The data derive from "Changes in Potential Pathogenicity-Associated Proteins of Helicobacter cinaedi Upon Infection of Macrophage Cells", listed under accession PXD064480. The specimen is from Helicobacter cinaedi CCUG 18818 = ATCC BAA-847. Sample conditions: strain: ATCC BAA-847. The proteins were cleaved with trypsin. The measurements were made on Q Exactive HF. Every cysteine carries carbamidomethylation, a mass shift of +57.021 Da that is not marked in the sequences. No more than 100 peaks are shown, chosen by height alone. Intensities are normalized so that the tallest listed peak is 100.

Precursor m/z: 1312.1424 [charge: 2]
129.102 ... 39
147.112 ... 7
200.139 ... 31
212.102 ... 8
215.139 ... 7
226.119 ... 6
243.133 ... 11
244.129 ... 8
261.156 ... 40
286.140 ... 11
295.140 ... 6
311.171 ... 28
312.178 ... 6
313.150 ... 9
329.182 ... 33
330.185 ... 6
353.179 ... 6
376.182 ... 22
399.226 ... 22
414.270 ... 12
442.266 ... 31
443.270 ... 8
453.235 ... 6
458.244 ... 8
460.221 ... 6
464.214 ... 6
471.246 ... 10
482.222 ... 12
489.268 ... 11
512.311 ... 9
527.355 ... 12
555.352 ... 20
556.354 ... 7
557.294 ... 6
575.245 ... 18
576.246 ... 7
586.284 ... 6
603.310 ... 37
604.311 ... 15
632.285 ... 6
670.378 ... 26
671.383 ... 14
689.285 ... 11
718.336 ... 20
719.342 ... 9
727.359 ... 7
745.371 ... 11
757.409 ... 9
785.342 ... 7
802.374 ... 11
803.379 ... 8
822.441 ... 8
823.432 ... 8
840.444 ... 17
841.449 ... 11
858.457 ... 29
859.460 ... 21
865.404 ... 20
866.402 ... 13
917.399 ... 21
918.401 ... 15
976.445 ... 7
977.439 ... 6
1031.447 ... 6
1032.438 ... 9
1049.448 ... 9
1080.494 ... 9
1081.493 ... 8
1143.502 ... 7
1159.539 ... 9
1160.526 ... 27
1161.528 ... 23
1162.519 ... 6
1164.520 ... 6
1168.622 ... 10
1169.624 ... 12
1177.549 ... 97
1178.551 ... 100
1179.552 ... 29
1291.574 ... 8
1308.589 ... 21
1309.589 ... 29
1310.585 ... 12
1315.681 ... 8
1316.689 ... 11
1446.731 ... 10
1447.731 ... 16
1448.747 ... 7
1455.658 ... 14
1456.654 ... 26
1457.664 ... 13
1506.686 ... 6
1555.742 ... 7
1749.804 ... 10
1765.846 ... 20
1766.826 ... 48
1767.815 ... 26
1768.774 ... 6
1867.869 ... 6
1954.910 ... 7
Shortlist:
1) AKEILDSTPNVFMPSQFDNLDNK 99%
Modifications: none
Calculated monoisotopic mass: 2622.2636 Da
Bond coverage: 18 of 22
Observed mass: 2622.270 Da
Ion assignments: 129.102 (y1-H2O); 147.112 (y1); 200.139 (b2); 212.102 (PN internal); 215.139 (EI-CO internal); 243.133 (EI internal); 244.129 (y2-NH3); 261.156 (y2); 286.140 (STP internal); 295.140 (TPN-H2O internal); 311.171 (b3-H2O); 312.178 (b3-H2O isotope); 313.150 (TPN internal); 329.182 (b3); 330.185 (b3 isotope); 376.182 (y3); 414.270 (a4); 442.266 (b4); 443.270 (b4 isotope); 460.221 (PSQF internal); 471.246 (EILD internal); 489.268 (y4); 527.355 (a5); 555.352 (b5); 556.354 (b5 isotope); 575.245 (PSQFD internal); 576.246 (PSQFD internal isotope); 586.284 (y5-NH3); 603.310 (y5); 604.311 (y5 isotope); 670.378 (b6); 671.383 (b6 isotope); 689.285 (PSQFDN internal); 718.336 (y6); 719.342 (y6 isotope); 757.409 (b7); 840.444 (b8-H2O); 841.449 (b8-H2O isotope); 858.457 (b8); 859.460 (b8 isotope); 865.404 (y7); 866.402 (y7 isotope); 976.445 (y8-NH3); 1080.494 (y9); 1081.493 (y9 isotope); 1159.539 (y10-H2O); 1160.526 (y10-NH3); 1161.528 (y10-NH3 isotope); 1168.622 (b11); 1169.624 (b11 isotope); 1177.549 (y10); 1178.551 (y10 isotope); 1179.552 (y10 2nd isotope); 1291.574 (y11-NH3); 1308.589 (y11); 1309.589 (y11 isotope); 1310.585 (y11 2nd isotope); 1315.681 (b12); 1316.689 (b12 isotope); 1446.731 (b13); 1447.731 (b13 isotope); 1455.658 (y12)